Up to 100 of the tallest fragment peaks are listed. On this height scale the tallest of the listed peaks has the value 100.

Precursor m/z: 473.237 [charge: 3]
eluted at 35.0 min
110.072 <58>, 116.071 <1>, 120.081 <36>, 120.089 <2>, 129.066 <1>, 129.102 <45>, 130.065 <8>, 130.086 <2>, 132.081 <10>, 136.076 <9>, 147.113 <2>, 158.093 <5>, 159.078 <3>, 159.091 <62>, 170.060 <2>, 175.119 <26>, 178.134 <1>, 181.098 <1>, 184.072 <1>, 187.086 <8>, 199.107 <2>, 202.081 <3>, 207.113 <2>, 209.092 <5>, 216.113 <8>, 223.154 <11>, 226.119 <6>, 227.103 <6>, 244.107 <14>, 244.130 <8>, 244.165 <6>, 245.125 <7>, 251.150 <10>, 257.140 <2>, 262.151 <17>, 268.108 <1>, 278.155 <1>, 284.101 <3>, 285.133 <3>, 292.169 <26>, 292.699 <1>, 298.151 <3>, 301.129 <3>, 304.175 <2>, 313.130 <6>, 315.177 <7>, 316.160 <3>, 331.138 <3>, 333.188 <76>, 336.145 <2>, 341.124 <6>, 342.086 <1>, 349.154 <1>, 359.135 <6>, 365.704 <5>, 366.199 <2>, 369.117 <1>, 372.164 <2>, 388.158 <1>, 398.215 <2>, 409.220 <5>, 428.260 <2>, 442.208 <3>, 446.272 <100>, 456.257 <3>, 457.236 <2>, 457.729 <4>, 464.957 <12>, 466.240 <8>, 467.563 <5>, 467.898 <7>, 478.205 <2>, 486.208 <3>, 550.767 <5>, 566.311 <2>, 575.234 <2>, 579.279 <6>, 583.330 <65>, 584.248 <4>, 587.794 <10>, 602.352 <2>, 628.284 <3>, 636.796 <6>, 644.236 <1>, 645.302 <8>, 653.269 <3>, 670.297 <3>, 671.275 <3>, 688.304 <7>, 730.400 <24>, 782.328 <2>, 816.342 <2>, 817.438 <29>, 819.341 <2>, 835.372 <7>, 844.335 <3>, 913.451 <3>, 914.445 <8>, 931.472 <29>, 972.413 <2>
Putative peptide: KDGWNSFHIASR
Confidence in the match: firm, 99%
Modified residues: none | Elemental formula: C63H92N20O18 | Monoisotopic mass: 1416.6898 Da | Backbone bonds with an ion: 10 of 11 | Organism: Homo sapiens | Stretches of unproven order: G3-W4
Fragment matches:
m/z 446.272: y4
m/z 333.188: y3
m/z 583.330: y5
m/z 159.091: immonium W
m/z 110.072: immonium H
m/z 120.081: immonium F
m/z 931.472: y8
m/z 817.438: y7
m/z 292.169: y5 2+
m/z 175.119: y1
m/z 730.400: y6
m/z 262.151: y2
m/z 244.107: internal GW
m/z 223.154: internal HI-CO
m/z 587.794: y10 2+
m/z 251.150: internal HI
m/z 645.302: y11 2+
m/z 466.240: y8 2+
m/z 216.113: internal GW-CO
m/z 244.130: b2
m/z 914.445: y8-NH3
m/z 688.304: b6
m/z 315.177: y3-H2O
m/z 835.372: b7
m/z 245.125: y2-NH3
m/z 467.898: precursor-NH3 3+ isotope
m/z 579.279: y10-NH3 2+
m/z 227.103: b2-NH3
m/z 359.135: internal DGW
m/z 226.119: b2-H2O
m/z 636.796: y11-NH3 2+
m/z 158.093: y1-NH3
m/z 467.563: precursor-NH3 3+
m/z 550.767: y9-NH3 2+
m/z 365.704: y6 2+
m/z 409.220: y7 2+
m/z 457.729: y8-NH3 2+
m/z 584.248: b5-NH3
m/z 301.129: internal WN
m/z 670.297: b6-H2O
m/z 285.133: internal FH
m/z 316.160: y3-NH3
m/z 671.275: b6-NH3
m/z 486.208: internal NSFH
m/z 159.078: internal AS
m/z 202.081: internal NS
m/z 428.260: y4-H2O
m/z 457.236: y8-H2O 2+
m/z 478.205: b8-NH3 2+
m/z 336.145: b6-NH3 2+
m/z 372.164: internal SFH
m/z 398.215: internal FHI
m/z 257.140: internal FH-CO
m/z 184.072: internal NS-H2O
m/z 388.158: internal WNS

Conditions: Biological source: Homo sapiens. Ions fragmented via HCD.